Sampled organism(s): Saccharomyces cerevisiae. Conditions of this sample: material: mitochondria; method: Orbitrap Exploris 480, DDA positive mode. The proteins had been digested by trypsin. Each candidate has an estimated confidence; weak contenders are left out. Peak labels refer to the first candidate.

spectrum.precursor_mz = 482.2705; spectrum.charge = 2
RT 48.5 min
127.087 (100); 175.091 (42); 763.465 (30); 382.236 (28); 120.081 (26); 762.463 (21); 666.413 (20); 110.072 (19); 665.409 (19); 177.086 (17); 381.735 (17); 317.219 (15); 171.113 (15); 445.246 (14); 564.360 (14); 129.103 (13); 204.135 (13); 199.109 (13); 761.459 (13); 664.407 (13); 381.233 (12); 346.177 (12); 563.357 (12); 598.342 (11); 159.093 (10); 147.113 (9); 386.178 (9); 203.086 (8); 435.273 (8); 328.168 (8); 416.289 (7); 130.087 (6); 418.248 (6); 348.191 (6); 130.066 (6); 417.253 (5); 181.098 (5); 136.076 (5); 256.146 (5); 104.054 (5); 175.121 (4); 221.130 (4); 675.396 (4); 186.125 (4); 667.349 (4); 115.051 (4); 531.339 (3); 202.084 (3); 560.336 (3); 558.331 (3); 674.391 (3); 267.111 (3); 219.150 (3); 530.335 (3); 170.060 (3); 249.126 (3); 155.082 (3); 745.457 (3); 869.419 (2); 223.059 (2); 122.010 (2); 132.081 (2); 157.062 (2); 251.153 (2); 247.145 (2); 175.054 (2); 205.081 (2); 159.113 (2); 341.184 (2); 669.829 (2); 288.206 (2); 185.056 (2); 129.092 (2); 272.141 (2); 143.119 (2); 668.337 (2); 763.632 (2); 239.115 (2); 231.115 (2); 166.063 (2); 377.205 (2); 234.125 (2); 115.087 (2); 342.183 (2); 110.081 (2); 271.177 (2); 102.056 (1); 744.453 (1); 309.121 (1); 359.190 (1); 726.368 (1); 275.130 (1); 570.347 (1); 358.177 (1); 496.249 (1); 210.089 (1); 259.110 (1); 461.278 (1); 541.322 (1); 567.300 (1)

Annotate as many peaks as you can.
[(147.113, "y1 +K"), (204.135, "y2 +G"), (317.219, "y3 +L"), (416.289, "y4 +V"), (563.357, "y5 +F"), (664.407, "y6 +T"), (761.459, "y7 +P"), (381.233, "y7++"), (203.086, "b2 +AM"), (129.103, "y1-H2O"), (130.087, "y1-NH3"), (186.125, "y2-H2O"), (175.091, "a2"), (272.141, "a3"), (328.168, "internal PTF-H2O"), (346.177, "internal PTF"), (348.191, "internal TFV"), (417.253, "internal FVLG"), (445.246, "internal PTFV"), (461.278, "internal TFVL"), (558.331, "internal PTFVL"), (104.054, "M immonium"), (120.081, "F immonium")]

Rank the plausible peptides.
1. AMPTFVLGK	99%

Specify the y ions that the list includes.
y1, y2, y3, y4, y5, y6 and y7.

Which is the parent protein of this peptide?
Thioredoxin-3, mitochondrial (TRX3, P25372), residues 96 to 104.

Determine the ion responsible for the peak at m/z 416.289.
It is y4 at m/z 416.289: the last 4 residues (VLGK), charge 1+.

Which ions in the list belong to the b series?
b2.